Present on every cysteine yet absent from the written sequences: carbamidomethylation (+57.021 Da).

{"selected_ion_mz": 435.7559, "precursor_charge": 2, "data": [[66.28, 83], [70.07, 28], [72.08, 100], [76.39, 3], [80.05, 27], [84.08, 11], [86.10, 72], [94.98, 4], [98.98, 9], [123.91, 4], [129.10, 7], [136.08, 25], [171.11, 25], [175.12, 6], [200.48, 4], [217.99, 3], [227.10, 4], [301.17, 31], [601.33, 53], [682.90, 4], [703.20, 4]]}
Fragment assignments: 175.12 is y1 | 601.33 is y5 | 301.17 is y5(2+) | 171.11 is b2 | 227.10 is PE internal | 70.07 is imm(P) | 72.08 is imm(V) | 86.10 is imm(L/I)
Best hit: IGVPEVTR
How sure: 90%
Lower-ranked matches: -
Modified residues: none | Formula: C38H67N11O12 | Calculated monoisotopic mass: 869.4971 Da | Matched intensity: 63% | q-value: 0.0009 | Protein: Serine hydroxymethyltransferase (glyA, A0A060HMT8) | Protein positions: 390-397

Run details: The sample derives from Nitrososphaera viennensis EN76. Experimental condition: strain: EN76; material: cells; treatment: copper limitation (TETA chelator); time: 13 days; extract: TRIzol protein extract. Digestion: trypsin. The experiment used Q Exactive Plus as its mass spectrometer. Fragments with a clear isotope pattern were recalculated as singly charged ions.